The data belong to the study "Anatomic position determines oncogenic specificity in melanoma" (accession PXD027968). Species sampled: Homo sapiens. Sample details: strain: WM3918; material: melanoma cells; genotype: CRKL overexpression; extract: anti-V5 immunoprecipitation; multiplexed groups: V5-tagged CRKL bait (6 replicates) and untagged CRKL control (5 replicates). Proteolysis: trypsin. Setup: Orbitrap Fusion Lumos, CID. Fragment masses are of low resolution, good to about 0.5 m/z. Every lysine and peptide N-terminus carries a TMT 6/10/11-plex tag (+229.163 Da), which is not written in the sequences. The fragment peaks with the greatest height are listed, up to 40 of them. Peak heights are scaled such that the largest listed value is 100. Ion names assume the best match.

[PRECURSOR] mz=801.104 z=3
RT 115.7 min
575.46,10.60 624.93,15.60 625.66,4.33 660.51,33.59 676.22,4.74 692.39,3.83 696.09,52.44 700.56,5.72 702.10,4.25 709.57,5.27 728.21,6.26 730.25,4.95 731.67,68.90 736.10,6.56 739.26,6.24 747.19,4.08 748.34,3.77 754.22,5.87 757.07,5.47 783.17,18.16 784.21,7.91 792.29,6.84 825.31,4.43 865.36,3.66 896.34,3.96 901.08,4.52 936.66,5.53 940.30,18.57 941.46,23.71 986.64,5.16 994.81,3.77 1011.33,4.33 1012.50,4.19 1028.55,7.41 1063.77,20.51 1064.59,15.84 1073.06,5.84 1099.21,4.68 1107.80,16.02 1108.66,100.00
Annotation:
  940.30 y(11)+
  575.46 b(9)++
  624.93 b(10)++
  660.51 b(11)++
  696.09 b(12)++
  731.67 b(13)++
  986.64 b(19)++
  1063.77 b(21)-H2O++
Possible sequences:
1. AFLADPSAFVAAAPVAAATTAAPA 60%
Neutral mass: 2400.290 Da